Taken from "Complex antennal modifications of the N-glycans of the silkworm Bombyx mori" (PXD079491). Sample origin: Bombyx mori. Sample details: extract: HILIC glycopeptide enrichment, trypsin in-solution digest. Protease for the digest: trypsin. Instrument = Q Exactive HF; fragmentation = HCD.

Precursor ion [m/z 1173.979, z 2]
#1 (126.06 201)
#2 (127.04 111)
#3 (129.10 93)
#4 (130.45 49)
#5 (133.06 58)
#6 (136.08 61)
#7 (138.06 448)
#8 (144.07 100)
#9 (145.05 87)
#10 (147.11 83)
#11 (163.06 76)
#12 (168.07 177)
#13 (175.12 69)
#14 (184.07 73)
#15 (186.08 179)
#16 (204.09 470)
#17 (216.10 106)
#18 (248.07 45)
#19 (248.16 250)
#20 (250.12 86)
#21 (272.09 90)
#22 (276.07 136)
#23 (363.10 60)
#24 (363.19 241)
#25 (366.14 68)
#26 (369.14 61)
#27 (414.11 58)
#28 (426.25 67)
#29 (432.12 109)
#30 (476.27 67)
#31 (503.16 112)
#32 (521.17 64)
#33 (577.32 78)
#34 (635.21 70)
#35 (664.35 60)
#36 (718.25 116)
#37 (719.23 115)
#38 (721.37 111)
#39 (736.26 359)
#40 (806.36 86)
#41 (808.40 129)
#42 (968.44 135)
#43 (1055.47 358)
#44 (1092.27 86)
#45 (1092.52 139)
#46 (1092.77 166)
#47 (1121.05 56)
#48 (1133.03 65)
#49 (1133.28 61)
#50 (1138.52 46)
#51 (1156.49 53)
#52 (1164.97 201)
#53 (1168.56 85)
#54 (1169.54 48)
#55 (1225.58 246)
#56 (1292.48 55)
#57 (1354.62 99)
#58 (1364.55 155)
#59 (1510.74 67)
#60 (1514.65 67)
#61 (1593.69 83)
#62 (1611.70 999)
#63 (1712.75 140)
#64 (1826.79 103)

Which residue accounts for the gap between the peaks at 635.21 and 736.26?
The distance between the peaks is 101.05, which fits the residue mass of threonine (T), 101.05.

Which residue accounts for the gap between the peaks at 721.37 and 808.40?
Between the peaks lies a gap of 87.03, matching serine (S), for which the residue mass is 87.03.

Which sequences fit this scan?
DC[Carbamidomethyl]SSANTPC[Carbamidomethyl]EGLSC[Carbamidomethyl]SGSTIDTK (0.99)

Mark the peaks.
1611.70 y15
736.26 b7
1055.47 y10
248.16 y2
1225.58 y12
363.19 y3
1164.97 precursor-18(2+)
1712.75 y16
276.07 b2
968.44 y9
808.40 y8
718.25 b7-18
719.23 b7-17
503.16 b5-18
721.37 y7
432.12 b4-18
216.10 int. NT
1826.79 y17
1354.62 y13
129.10 y1-18
806.36 y15(2+)
1168.56 y11
1593.69 y15-18
147.11 y1
577.32 y5
635.21 b6
1514.65 y14
476.27 y4
521.17 b5
363.10 b3
664.35 y6
1292.48 b12
248.07 a2

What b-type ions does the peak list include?
b2, b3, b5, b6, b7 and b12.

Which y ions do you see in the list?
y1, y2, y3, y4, y5, y6, y7, y8, y9, y10, y11, y12, y13, y14, y15, y16 and y17.